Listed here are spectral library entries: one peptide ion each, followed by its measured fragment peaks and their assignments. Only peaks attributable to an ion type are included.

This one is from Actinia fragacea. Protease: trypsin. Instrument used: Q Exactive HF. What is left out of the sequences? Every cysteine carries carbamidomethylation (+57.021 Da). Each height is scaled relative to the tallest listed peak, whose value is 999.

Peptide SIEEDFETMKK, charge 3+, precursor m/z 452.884
102.055 123 E immonium
104.053 127 M immonium
120.081 510 F immonium
129.102 380 y1-H2O
130.086 150 y1-NH3
147.112 210 y1
173.128 999 a2
201.122 283 b2
275.207 107 y2
330.164 61 b3
392.205 59 y6++
406.246 50 y3
447.210 119 parent-NH3+++
507.294 164 y4
569.753 106 y9-H2O++
636.334 83 y5
783.400 95 y6
898.428 96 y7
Match confidence: very strong, 99%

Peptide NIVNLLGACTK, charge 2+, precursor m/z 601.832
129.102 541 y1-H2O
130.086 191 y1-NH3
133.043 180 C(cam) immonium
147.113 510 y1
200.139 999 a2
228.134 699 b2
327.202 199 b3
341.218 418 int(NLL)
536.246 376 y5
649.333 344 y6
762.410 196 y7
876.455 312 y8
975.522 315 y9
Match confidence: very strong, 99%

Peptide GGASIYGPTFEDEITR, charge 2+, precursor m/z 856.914
120.081 42 F immonium
136.075 117 Y immonium
155.081 40 int(GP)
175.118 66 y1
186.086 117 b3
245.124 47 a4
255.108 356 b4-H2O
273.119 202 b4
276.166 48 y2
346.175 58 int(PTF)
358.206 162 a5
368.192 210 b5-H2O
386.201 59 b5
389.250 37 y3
403.194 66 int(GPTF)
518.291 173 y4
531.254 51 b6-H2O
554.265 114 y9++
588.275 43 b7-H2O
633.315 60 y5
762.358 66 y6
909.423 119 y7
1010.477 71 y8
1107.526 612 y9
1146.544 45 y10-H2O
1164.548 999 y10
1327.613 992 y11
1440.683 77 y12
1441.686 85 y12 iso1
Match confidence: very strong, 99%

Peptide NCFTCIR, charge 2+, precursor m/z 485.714
120.081 362 F immonium
133.043 250 C(cam) immonium
158.092 152 y1-NH3
175.118 611 y1
247.086 123 a2
258.054 71 b2-NH3
275.080 315 b2
288.202 154 y2
448.232 333 y3
549.280 923 y4
678.338 112 y5-H2O
696.346 999 y5
856.377 109 y6
Match confidence: very strong, 99%